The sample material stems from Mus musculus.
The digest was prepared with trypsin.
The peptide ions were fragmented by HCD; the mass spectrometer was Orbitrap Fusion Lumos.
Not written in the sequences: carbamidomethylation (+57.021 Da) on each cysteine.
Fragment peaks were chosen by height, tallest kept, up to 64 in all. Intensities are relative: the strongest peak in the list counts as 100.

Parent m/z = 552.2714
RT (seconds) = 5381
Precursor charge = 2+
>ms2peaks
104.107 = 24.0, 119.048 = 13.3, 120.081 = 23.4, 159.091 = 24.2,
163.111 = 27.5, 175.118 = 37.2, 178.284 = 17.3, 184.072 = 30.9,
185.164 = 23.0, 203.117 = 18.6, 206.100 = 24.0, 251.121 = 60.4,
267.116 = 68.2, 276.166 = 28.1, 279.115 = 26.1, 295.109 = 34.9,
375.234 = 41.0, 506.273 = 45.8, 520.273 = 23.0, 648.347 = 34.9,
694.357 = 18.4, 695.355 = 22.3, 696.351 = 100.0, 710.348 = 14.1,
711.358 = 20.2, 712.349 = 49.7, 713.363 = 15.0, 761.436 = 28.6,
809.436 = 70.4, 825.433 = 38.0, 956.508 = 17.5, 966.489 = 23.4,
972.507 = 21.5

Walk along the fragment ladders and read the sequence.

A neutral mass of 1102.528 Da follows from the precursor at m/z 552.2714 with charge 2+.

Starting from water plus a proton (19.018), the y series reads from the C-terminus:
y1 175.118: +156.100 = R
y2 276.166: +101.048 = T
y3 375.234: +99.068 = V
y4 506.273: +131.039 = M
y5 696.351: +190.078 = W(+3.99)
y6 809.436: +113.085 = L/I
y7 956.508: +147.072 = F
From the last y ion to the whole peptide (MH+): 147.03 = M(+15.99)

The peptide that matches is M[+15.9949]FLW[+3.9949]MVTR, with a calculated mass of 1102.530 Da. The steps do not tell L from I, so the letters chosen there are not shown by the ladders.

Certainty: good, 90%
Peak annotations: 175.118 y1, 276.166 y2, 375.234 y3, 506.273 y4, 696.351 y5, 809.436 y6, 956.508 y7, 295.109 b2, 267.116 a2, 520.273 precursor-CH4SO²⁺, 120.081 imm. F, 159.091 imm. W